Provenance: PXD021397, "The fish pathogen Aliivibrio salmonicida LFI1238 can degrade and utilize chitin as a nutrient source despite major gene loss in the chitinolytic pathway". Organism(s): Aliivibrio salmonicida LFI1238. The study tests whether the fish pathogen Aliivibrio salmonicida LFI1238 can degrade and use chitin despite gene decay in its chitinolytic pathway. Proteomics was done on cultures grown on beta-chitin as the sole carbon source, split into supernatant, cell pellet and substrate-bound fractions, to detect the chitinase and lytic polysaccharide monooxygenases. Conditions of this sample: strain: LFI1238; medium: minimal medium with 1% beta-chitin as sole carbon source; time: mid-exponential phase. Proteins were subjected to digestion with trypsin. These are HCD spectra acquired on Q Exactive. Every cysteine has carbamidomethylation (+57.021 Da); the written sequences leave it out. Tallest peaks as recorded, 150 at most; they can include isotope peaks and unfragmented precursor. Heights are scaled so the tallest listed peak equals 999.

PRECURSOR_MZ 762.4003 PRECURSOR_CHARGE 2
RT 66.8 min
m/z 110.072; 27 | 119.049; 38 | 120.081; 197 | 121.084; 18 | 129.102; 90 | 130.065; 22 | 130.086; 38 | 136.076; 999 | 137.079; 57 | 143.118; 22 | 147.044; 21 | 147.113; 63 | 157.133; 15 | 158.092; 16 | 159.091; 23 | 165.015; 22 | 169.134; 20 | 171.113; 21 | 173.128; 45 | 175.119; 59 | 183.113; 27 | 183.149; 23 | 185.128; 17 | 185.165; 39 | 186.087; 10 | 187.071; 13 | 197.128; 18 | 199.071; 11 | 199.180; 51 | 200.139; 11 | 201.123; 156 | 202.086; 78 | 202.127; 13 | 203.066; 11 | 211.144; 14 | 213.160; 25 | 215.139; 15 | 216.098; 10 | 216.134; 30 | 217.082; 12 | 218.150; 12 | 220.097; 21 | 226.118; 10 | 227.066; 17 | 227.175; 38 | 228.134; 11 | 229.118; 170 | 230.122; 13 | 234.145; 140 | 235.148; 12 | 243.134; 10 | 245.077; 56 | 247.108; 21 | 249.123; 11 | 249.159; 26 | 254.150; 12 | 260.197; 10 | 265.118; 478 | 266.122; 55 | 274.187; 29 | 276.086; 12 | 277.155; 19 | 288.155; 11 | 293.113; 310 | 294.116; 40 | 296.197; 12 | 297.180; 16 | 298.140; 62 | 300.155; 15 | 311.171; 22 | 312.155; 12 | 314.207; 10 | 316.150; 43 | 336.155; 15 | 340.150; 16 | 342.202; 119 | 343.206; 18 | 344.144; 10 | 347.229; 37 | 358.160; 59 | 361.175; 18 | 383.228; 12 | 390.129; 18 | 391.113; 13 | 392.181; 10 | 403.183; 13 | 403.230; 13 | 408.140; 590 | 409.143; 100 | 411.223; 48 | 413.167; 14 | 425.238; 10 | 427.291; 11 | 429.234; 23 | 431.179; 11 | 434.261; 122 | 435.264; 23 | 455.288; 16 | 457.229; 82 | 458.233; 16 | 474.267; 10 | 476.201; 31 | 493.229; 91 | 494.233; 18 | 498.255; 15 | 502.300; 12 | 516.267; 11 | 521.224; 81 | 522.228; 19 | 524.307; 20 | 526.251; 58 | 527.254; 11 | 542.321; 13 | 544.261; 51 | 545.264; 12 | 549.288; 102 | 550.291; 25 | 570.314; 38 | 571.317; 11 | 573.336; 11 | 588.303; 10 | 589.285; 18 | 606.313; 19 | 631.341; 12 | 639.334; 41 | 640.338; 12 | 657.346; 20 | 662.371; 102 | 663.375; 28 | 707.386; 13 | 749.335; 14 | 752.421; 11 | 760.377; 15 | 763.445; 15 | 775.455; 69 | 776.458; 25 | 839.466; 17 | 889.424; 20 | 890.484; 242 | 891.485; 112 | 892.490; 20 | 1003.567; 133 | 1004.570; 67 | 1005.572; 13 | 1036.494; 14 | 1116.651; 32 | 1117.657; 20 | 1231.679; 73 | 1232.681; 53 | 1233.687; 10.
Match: YEDLIDIIDSISK - fairly confident, 90%
Mass error: +6.2 ppm
Matched intensity: 76%
Explained peaks:
129.102 y1-H2O+
130.086 y1-NH3+
136.076 Imm-Y
137.079 Imm-Y 13C
147.113 y1+
173.128 SI-CO internal
183.113 SI-H2O internal
199.180 LI-CO internal
201.123 SI internal
202.127 SI internal 13C
203.066 DS internal
216.134 y2-H2O+
217.082 ED-CO internal
227.066 ED-H2O internal
227.175 LI internal
229.118 DL internal
230.122 DL internal 13C
234.145 y2+
235.148 y2+ 13C
245.077 ED internal
265.118 a2+
266.122 a2+ 13C
288.155 SIS internal
293.113 b2+
294.116 b2+ 13C
298.140 IDS-H2O internal
316.150 IDS internal
340.150 EDL-H2O internal
342.202 DLI internal
343.206 DLI internal 13C
347.229 y3+
358.160 EDL internal
390.129 b3-H2O+
403.183 DSIS internal
408.140 b3+
409.143 b3+ 13C
429.234 IIDS internal
434.261 y4+
435.264 y4+ 13C
455.288 LIDI internal
457.229 DLID internal
458.233 DLID internal 13C
493.229 a4+
494.233 a4+ 13C
521.224 b4+
522.228 b4+ 13C
549.288 y5+
550.291 y5+ 13C
662.371 y6+
663.375 y6+ 13C
749.335 b6+
775.455 y7+
776.458 y7+ 13C
890.484 y8+
891.485 y8+ 13C
892.490 y8+ 13C2
1003.567 y9+
1004.570 y9+ 13C
1005.572 y9+ 13C2
1116.651 y10+
1117.657 y10+ 13C
1231.679 y11+
1232.681 y11+ 13C
1233.687 y11+ 13C2